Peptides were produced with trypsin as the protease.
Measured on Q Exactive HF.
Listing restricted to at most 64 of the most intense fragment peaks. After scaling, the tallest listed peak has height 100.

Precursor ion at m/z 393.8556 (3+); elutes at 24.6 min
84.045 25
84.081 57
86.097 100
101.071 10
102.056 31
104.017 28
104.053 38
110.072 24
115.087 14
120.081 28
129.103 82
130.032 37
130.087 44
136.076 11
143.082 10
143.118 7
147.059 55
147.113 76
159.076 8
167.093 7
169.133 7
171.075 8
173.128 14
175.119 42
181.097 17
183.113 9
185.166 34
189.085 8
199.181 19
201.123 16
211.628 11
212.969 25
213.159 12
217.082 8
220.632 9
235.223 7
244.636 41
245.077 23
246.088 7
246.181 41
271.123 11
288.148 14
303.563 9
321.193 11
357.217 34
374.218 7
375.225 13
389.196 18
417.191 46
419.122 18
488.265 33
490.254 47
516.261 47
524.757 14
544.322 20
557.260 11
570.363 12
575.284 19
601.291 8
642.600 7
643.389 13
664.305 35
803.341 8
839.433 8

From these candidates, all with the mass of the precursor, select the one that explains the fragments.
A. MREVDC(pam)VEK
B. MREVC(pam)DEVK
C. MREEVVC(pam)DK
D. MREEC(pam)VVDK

B - MREVC(pam)DEVK. Per candidate, the matched b and y ions number 7 for A, 9 for B, 4 for C and 4 for D.

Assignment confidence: 99%
Peaks accounted for:
147.113 → y1+ +K
246.181 → y2+ +V
375.225 → y3+ +E
490.254 → y4+ +D
664.305 → y5+ +C(pam)
524.757 → y8++ +REV
288.148 → b2+ +MR
417.191 → b3+ +E
516.261 → b4+ +V
129.103 → y1-H2O+
130.087 → y1-NH3+
357.217 → y3-H2O+
271.123 → b2-NH3+
389.196 → a3+
488.265 → a4+
419.122 → C(pam)DE internal
84.045 → Imm-E-H2O
84.081 → Imm-K-NH3
102.056 → Imm-E
104.053 → Imm-M